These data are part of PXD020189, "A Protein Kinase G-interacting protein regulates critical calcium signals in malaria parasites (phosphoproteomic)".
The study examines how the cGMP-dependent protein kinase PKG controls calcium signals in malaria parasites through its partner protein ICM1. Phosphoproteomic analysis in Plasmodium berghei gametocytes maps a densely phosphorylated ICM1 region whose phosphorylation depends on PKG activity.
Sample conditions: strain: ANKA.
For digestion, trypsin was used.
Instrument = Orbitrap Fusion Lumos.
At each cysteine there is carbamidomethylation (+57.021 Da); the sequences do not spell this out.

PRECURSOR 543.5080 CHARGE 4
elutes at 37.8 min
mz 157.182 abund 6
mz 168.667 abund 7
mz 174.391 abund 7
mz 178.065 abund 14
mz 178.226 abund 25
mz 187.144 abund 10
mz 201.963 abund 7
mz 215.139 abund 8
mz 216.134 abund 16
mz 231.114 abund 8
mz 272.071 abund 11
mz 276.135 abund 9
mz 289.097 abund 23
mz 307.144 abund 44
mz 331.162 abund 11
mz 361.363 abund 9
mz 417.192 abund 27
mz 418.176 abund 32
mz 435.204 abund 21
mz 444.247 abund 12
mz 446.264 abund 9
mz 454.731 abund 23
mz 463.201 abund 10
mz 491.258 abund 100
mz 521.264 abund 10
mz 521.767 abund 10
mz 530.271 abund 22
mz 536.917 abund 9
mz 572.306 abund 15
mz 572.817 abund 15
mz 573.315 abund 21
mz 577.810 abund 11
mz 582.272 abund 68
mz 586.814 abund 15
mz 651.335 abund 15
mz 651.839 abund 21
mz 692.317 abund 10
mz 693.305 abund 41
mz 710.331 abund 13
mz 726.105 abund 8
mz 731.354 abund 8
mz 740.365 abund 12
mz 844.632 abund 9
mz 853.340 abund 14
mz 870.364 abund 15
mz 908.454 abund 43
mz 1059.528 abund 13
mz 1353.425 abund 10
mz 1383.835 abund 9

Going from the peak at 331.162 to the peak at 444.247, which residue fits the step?
Gap 113.085: leucine or isoleucine (L/I), residue mass 113.084.

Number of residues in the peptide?
Residue count: 17.

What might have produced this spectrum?
SKDIQKEETIECQFQCK (secure, 99%)

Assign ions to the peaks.
internal TI-CO at 187.14, internal TI at 215.14, b2 at 216.13, internal QF at 276.14, internal CQ at 289.10, y2 at 307.14, b3 at 331.16, y3-H2O at 417.19, y3-NH3 at 418.18, y3 at 435.20, b4 at 444.25, b9-H2O++ at 521.26, b9-H2O++ isotope at 521.77, b9++ at 530.27, b5 at 572.31, b10-H2O++ at 577.81, y4 at 582.27, b10++ at 586.81, b11++ at 651.34, b11++ isotope at 651.84, y5-NH3 at 693.31, y5 at 710.33, b12++ at 731.35, y6-NH3 at 853.34, y6 at 870.36, b9 at 1059.53

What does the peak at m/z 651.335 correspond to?
m/z 651.335 is identified as b11++, representing the first 11 residues (SKDIQKEETIE), charge 2+.